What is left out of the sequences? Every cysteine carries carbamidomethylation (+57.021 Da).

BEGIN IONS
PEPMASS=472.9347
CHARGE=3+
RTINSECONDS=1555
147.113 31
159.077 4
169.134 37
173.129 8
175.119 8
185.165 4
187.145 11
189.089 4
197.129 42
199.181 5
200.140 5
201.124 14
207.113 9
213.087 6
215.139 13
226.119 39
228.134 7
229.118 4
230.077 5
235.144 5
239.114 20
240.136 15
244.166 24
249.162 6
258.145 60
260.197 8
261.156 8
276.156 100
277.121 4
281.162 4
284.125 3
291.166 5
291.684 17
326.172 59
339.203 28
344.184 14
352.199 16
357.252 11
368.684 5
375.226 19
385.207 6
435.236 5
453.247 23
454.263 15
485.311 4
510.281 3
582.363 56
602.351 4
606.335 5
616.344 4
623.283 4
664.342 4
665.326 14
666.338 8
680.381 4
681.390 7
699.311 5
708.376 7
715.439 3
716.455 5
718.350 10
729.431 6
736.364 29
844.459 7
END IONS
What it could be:
  THITPDAVPQLPK - almost certain
PTMs: none; Cleavages seen: 10 of 12; Residues whose order the peaks leave open: T1-H2, P5-D6
Peak annotations: 147.113 = y(1) | 244.166 = y(2) | 357.252 = y(3) | 485.311 = y(4) | 582.363 = y(5) | 291.684 = y(5)++ | 239.114 = b(2) | 352.199 = b(3) | 453.247 = b(4) | 665.326 = b(6) | 736.364 = b(7) | 368.684 = b(7)++ | 435.236 = b(4)-H2O | 718.350 = b(7)-H2O | 284.125 = PDA internal | 339.203 = PQL internal

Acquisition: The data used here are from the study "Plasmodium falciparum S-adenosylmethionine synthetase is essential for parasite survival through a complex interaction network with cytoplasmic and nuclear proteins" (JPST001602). Recorded for this sample: organism: Plasmodium falciparum; strain: NF54; extract: streptavidin pull-down of biotinylated proteins; method: nanoLC-MS/MS Orbitrap Exploris 480 DDA positive mode. Cleaved with trypsin. Frag. method: HCD.